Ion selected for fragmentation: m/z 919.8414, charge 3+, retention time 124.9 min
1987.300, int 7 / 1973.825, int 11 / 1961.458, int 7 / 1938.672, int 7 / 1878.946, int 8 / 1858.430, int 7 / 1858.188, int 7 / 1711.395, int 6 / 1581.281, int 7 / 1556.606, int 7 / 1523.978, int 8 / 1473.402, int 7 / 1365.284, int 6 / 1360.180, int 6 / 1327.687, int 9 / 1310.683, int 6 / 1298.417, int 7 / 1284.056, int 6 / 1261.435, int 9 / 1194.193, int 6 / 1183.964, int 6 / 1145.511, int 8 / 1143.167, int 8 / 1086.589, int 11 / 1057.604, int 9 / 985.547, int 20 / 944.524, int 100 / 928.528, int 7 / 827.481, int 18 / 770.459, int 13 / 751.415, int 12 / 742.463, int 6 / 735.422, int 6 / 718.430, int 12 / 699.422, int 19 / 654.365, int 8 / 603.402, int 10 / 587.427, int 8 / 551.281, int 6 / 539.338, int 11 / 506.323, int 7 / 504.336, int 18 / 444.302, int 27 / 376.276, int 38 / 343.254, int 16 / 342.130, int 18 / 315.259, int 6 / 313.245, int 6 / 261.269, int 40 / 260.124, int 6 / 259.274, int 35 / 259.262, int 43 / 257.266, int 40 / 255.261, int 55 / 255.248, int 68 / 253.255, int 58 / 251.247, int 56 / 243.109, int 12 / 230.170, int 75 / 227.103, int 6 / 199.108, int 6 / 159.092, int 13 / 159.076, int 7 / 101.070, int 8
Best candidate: (+229.16)-LTPGTAGTGTTGTLNQIPEDVQK(+229.16), probability 99%
Calculated mass: 2756.4962 Da; Matched intensity: 40%; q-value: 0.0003; Taxon: Mytilus galloprovincialis; Neutral mass: 2756.502 Da
Marked peaks:
imm. Q: 101.070
tag ion: 230.170
int. TGT: 260.124
a_1: 315.259
int. PED: 342.130
b_1: 343.254
y_1: 376.276
b_2: 444.302
y_2: 504.336
y_3: 603.402
b_5: 699.422
y_4: 718.430
a_6: 742.463
b_6: 770.459
b_7: 827.481
b_8: 928.528
y_6: 944.524
b_9: 985.547
y_7: 1057.604
b_10: 1086.589

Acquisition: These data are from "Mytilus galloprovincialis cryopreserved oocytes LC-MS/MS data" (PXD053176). The biological material was derived from Mytilus galloprovincialis. Sample conditions: material: oocytes; multiplexed conditions: seawater control, DMSO 1.5 M, ethylene glycol 1.5 M, each cryoprotectant with flash freezing or monitored slow freezing; fraction: 4. Protease for the digest: trypsin. Spectra were acquired on LTQ Orbitrap Elite.